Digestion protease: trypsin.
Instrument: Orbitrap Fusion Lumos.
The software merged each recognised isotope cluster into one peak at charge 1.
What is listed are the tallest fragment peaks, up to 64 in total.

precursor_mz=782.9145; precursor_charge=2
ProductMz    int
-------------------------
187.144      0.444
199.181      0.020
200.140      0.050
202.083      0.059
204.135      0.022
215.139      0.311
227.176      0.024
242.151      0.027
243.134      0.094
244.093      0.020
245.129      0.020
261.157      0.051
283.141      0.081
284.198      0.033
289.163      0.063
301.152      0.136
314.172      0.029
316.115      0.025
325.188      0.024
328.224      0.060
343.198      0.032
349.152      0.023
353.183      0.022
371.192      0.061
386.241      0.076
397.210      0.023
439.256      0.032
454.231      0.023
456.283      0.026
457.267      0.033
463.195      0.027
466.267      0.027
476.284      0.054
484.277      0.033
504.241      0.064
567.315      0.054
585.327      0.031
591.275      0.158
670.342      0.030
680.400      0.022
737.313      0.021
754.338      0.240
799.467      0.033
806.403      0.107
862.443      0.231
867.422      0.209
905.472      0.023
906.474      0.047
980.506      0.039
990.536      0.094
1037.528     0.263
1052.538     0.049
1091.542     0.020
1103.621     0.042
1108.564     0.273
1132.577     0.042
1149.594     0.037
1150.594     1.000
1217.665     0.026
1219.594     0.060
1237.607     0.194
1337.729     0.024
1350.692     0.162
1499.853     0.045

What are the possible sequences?
TIIEAGLLYSNENK
Estimated confidence: 0.99

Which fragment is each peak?
a2: 187.144
b2: 215.139
y10: 1108.564
y9: 1037.528
y6: 754.338
y7: 867.422
y11: 1237.607
y12: 1350.692
y5: 591.275
internal-IE: 243.134
y4: 504.241
internal-IEAG: 371.192
y11-H2O: 1219.594
b3: 328.224
internal-SN: 202.083
b6-H2O: 567.315
y2: 261.157
y8: 980.506
internal-GLL: 284.198
b4: 457.267
b4-H2O: 439.256
b6: 585.327
internal-IEA: 314.172
internal-AGL: 242.151
internal-II: 227.176
b7-H2O: 680.400
y6-NH3: 737.313
internal-NE: 244.093
y10-NH3: 1091.542
internal-II-CO: 199.181

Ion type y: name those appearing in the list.
y2, y4, y5, y6, y7, y8, y9, y10, y11 and y12.

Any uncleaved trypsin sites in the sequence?
Zero.

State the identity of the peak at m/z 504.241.
The ion at m/z 504.241 is y4, corresponding to the last 4 residues (NENK), charge 1+.

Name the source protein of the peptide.
Midasin (MDN1, Q12019), residues 3549 to 3562.